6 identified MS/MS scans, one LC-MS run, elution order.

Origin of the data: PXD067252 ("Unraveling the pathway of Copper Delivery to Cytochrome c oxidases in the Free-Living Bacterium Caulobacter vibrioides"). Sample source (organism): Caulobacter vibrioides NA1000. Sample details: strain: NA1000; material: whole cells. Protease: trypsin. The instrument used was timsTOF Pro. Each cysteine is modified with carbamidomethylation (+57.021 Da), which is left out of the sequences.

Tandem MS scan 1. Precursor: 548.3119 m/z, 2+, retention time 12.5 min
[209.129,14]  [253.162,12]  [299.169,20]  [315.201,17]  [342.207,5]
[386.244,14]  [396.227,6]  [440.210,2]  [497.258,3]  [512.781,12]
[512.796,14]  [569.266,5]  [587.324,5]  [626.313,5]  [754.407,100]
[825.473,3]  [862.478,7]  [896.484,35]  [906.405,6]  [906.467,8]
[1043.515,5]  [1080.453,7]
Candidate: AKAAPAAEAPAK
Certainty: 0.90
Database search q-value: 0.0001
Order not fixed by the main ion series: P5-E8, P10-K12
Identified fragments:
[209.129,14][unassigned]  [253.162,12][b3-H2O]  [299.169,20][unassigned]  [315.201,17][y3]  [342.207,5][unassigned]
[386.244,14][y4]  [396.227,6][unassigned]  [440.210,2][unassigned]  [497.258,3][unassigned]  [512.781,12][unassigned]
[512.796,14][y11^2+]  [569.266,5][unassigned]  [587.324,5][unassigned]  [626.313,5][unassigned]  [754.407,100][y8]
[825.473,3][unassigned]  [862.478,7][unassigned]  [896.484,35][y10]  [906.405,6][unassigned]  [906.467,8][unassigned]
[1043.515,5][unassigned]  [1080.453,7][unassigned]

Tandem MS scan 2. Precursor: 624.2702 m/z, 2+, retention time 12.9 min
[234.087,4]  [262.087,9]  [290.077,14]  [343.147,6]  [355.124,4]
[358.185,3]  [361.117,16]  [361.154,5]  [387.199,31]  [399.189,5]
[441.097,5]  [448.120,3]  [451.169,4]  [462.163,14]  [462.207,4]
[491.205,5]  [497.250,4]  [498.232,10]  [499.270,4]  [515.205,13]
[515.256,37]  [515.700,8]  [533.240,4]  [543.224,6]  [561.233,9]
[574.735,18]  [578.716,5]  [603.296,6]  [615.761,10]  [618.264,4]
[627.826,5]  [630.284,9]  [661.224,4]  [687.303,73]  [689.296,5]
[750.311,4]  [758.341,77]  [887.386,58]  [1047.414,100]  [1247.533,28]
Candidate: VTCEAGDQPDR
Certainty: 0.99
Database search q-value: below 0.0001
Order not fixed by the main ion series: P9-R11
Identified fragments:
[234.087,4][unassigned]  [262.087,9][internal TC]  [290.077,14][unassigned]  [343.147,6][b3-H2O]  [355.124,4][unassigned]
[358.185,3][unassigned]  [361.117,16][internal CEA]  [361.154,5][b3]  [387.199,31][y3]  [399.189,5][unassigned]
[441.097,5][unassigned]  [448.120,3][unassigned]  [451.169,4][unassigned]  [462.163,14][internal TCEA]  [462.207,4][unassigned]
[491.205,5][unassigned]  [497.250,4][y4-H2O]  [498.232,10][y4-NH3]  [499.270,4][unassigned]  [515.205,13][y9-H2O^2+]
[515.256,37][y4]  [515.700,8][y9-NH3^2+]  [533.240,4][a5]  [543.224,6][b5-H2O]  [561.233,9][b5]
[574.735,18][y10^2+]  [578.716,5][unassigned]  [603.296,6][unassigned]  [615.761,10][prec-NH3^2+]  [618.264,4][unassigned]
[627.826,5][unassigned]  [630.284,9][y5]  [661.224,4][unassigned]  [687.303,73][y6]  [689.296,5][unassigned]
[750.311,4][unassigned]  [758.341,77][y7]  [887.386,58][y8]  [1047.414,100][y9]  [1247.533,28][prec]

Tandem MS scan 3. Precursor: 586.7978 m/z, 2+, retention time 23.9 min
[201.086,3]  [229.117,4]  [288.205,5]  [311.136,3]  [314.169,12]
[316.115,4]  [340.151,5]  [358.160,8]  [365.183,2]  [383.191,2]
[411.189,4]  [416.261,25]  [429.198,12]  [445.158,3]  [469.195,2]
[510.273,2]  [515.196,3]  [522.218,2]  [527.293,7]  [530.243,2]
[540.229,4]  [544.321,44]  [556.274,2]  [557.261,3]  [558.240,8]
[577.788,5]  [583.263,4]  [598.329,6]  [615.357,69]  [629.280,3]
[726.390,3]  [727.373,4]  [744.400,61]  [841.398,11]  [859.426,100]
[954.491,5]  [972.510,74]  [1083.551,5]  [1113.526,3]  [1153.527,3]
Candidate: AELDEAQQLR
Certainty: 0.99
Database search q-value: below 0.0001
Order not fixed by the main ion series: A1-E2, L9-R10
Identified fragments:
[201.086,3][b2]  [229.117,4][internal LD]  [288.205,5][y2]  [311.136,3][unassigned]  [314.169,12][b3]
[316.115,4][internal DEA]  [340.151,5][internal ELD-H2O]  [358.160,8][internal ELD]  [365.183,2][unassigned]  [383.191,2][unassigned]
[411.189,4][b4-H2O]  [416.261,25][y3]  [429.198,12][b4]  [445.158,3][unassigned]  [469.195,2][unassigned]
[510.273,2][unassigned]  [515.196,3][unassigned]  [522.218,2][unassigned]  [527.293,7][y4-NH3]  [530.243,2][a5]
[540.229,4][b5-H2O]  [544.321,44][y4]  [556.274,2][unassigned]  [557.261,3][unassigned]  [558.240,8][b5]
[577.788,5][prec-H2O^2+]  [583.263,4][unassigned]  [598.329,6][y5-NH3]  [615.357,69][y5]  [629.280,3][b6]
[726.390,3][y6-H2O]  [727.373,4][y6-NH3]  [744.400,61][y6]  [841.398,11][unassigned]  [859.426,100][y7]
[954.491,5][unassigned]  [972.510,74][y8]  [1083.551,5][y9-H2O]  [1113.526,3][unassigned]  [1153.527,3][unassigned]

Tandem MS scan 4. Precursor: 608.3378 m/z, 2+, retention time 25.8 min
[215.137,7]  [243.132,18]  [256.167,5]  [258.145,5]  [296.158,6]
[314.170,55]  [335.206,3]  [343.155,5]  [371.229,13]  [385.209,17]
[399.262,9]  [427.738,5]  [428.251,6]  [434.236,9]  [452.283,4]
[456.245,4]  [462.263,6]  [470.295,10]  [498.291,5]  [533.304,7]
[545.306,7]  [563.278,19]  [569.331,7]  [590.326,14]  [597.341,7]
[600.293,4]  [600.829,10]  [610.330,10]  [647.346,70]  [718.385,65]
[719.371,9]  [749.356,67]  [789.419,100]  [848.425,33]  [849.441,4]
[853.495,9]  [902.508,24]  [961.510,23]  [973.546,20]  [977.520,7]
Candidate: LEAIAAGGATVSR
Certainty: 0.99
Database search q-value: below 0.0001
Order not fixed by the main ion series: L1-E2, T10-R13
Identified fragments:
[215.137,7][a2]  [243.132,18][b2]  [256.167,5][internal AIA]  [258.145,5][unassigned]  [296.158,6][b3-H2O]
[314.170,55][b3]  [335.206,3][unassigned]  [343.155,5][unassigned]  [371.229,13][unassigned]  [385.209,17][internal EAIA]
[399.262,9][unassigned]  [427.738,5][unassigned]  [428.251,6][unassigned]  [434.236,9][unassigned]  [452.283,4][unassigned]
[456.245,4][unassigned]  [462.263,6][y4]  [470.295,10][a5]  [498.291,5][b5]  [533.304,7][y5]
[545.306,7][unassigned]  [563.278,19][unassigned]  [569.331,7][b6]  [590.326,14][y6]  [597.341,7][unassigned]
[600.293,4][unassigned]  [600.829,10][unassigned]  [610.330,10][unassigned]  [647.346,70][y7]  [718.385,65][y8]
[719.371,9][unassigned]  [749.356,67][unassigned]  [789.419,100][y9]  [848.425,33][unassigned]  [849.441,4][unassigned]
[853.495,9][unassigned]  [902.508,24][y10]  [961.510,23][unassigned]  [973.546,20][y11]  [977.520,7][unassigned]

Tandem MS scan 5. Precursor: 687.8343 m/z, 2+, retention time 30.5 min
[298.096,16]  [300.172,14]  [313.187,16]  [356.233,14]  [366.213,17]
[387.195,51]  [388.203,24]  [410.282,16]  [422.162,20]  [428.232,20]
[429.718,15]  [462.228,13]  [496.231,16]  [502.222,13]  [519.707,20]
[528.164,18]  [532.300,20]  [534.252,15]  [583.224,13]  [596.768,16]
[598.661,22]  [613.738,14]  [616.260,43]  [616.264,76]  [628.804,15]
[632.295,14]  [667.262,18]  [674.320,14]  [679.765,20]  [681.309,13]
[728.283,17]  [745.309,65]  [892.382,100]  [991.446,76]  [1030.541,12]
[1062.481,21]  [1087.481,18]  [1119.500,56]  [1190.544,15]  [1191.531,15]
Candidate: LAAGAVFEGGDPDR
Certainty: 0.99
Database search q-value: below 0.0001
Order not fixed by the main ion series: L1-A2, P12-R14
Identified fragments:
[298.096,16][unassigned]  [300.172,14][unassigned]  [313.187,16][b4]  [356.233,14][unassigned]  [366.213,17][b5-H2O]
[387.195,51][y3]  [388.203,24][unassigned]  [410.282,16][unassigned]  [422.162,20][unassigned]  [428.232,20][unassigned]
[429.718,15][unassigned]  [462.228,13][unassigned]  [496.231,16][y9^2+]  [502.222,13][y4]  [519.707,20][unassigned]
[528.164,18][unassigned]  [532.300,20][unassigned]  [534.252,15][unassigned]  [583.224,13][unassigned]  [596.768,16][unassigned]
[598.661,22][unassigned]  [613.738,14][unassigned]  [616.260,43][unassigned]  [616.264,76][y6]  [628.804,15][unassigned]
[632.295,14][unassigned]  [667.262,18][unassigned]  [674.320,14][unassigned]  [679.765,20][unassigned]  [681.309,13][unassigned]
[728.283,17][y7-NH3]  [745.309,65][y7]  [892.382,100][y8]  [991.446,76][y9]  [1030.541,12][unassigned]
[1062.481,21][y10]  [1087.481,18][unassigned]  [1119.500,56][y11]  [1190.544,15][y12]  [1191.531,15][unassigned]

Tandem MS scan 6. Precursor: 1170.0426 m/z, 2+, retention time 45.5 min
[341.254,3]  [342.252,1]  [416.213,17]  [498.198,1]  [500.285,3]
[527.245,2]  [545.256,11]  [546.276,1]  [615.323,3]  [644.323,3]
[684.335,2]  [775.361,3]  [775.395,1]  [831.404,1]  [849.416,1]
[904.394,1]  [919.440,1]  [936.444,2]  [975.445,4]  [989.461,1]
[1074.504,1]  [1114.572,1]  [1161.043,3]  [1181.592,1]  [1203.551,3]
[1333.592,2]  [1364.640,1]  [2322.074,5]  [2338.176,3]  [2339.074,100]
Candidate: IGVVMDSFSAEEVAEMVEPDGK
Certainty: 0.99
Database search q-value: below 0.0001
Order not fixed by the main ion series: I1-M5, S7-F8, A10-E11, P19-K22
Identified fragments:
[341.254,3][unassigned]  [342.252,1][unassigned]  [416.213,17][y4]  [498.198,1][unassigned]  [500.285,3][b5]
[527.245,2][y5-H2O]  [545.256,11][y5]  [546.276,1][unassigned]  [615.323,3][b6]  [644.323,3][y6]
[684.335,2][b7-H2O]  [775.361,3][y7]  [775.395,1][unassigned]  [831.404,1][b8-H2O]  [849.416,1][b8]
[904.394,1][y8]  [919.440,1][unassigned]  [936.444,2][b9]  [975.445,4][y9]  [989.461,1][b10-H2O]
[1074.504,1][y10]  [1114.572,1][unassigned]  [1161.043,3][prec-H2O^2+]  [1181.592,1][unassigned]  [1203.551,3][y11]
[1333.592,2][unassigned]  [1364.640,1][b13]  [2322.074,5][unassigned]  [2338.176,3][unassigned]  [2339.074,100][prec]